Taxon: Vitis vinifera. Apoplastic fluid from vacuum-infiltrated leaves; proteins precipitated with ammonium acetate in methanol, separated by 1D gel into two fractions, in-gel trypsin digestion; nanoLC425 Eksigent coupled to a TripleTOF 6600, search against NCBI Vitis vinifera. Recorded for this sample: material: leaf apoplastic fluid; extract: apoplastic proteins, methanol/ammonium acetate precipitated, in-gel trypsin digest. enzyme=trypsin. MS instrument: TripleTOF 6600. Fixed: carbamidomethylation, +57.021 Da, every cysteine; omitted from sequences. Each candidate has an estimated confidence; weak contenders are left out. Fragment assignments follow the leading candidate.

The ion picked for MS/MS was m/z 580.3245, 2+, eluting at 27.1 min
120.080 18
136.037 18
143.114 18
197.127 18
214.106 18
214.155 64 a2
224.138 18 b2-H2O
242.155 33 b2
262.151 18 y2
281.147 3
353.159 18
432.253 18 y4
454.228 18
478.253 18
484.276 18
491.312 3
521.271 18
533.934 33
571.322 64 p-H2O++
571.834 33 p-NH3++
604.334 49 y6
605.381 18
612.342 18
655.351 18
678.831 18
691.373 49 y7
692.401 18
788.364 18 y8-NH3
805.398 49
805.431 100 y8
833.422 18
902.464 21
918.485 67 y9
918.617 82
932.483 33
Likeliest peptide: QLINSATGISR
Assignment confidence: firm, 99%
Modified residues: none
Molecular formula: C48H86N16O17
Explained intensity: 51%
Backbone bonds with an ion: 6 of 10
Neutral mass: 1158.634 Da
Residues whose order the peaks leave open: Q1-L2, A6-T7, G8-I9, S10-R11